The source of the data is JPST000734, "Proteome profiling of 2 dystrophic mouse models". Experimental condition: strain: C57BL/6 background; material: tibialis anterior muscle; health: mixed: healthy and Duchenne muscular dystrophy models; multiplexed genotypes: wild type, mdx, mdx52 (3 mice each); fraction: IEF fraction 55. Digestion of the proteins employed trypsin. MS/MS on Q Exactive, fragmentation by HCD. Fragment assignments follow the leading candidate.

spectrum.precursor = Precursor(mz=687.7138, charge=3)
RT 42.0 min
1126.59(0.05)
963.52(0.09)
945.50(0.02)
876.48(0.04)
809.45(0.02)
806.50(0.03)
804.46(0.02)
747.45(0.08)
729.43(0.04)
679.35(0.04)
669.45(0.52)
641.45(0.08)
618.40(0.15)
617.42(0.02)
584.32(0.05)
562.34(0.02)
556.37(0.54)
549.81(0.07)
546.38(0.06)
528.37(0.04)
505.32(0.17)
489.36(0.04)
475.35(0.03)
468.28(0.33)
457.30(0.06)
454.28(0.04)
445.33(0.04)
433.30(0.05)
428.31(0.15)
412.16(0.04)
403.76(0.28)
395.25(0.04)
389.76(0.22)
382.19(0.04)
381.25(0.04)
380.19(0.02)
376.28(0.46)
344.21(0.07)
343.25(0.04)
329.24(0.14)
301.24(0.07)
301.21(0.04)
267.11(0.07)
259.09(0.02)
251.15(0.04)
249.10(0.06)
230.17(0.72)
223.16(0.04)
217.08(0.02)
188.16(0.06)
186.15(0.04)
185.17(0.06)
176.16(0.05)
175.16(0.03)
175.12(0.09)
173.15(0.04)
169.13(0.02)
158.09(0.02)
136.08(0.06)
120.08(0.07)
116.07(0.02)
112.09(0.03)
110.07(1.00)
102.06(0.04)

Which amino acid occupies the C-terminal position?
Lysine [K].

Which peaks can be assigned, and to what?
y1 = 376.28; y2 = 505.32; y3 = 618.40; y4 = 747.45; y5 = 876.48; y6 = 963.52; y7 = 1126.59; b1 = 329.24; b2 = 428.31; b3 = 556.37; b4 = 669.45; b5 = 806.50; b5 2+ = 403.76; b6 2+ = 468.28; b7 2+ = 549.81; y4-H2O = 729.43; y6-H2O = 945.50; b5-NH3 2+ = 395.25; b8-H2O 2+ = 584.32; a1 = 301.24; a3 = 528.37; a4 = 641.45; internal SE = 217.08; internal LH-CO = 223.16; internal HE-H2O = 249.10; internal LH = 251.15; internal EE = 259.09; internal HE = 267.11; internal LHE = 380.19; E immonium = 102.06; H immonium = 110.07; Y immonium = 136.08; whole tag = 230.17

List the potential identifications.
[+229.1629]-VVQLHEYSEELEK[+229.1629] - firm, 99%

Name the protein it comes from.
Structural maintenance of chromosomes protein 1A (Smc1a, Q9CU62), residues 111 to 123.

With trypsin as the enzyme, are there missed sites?
Missed cleavages: none.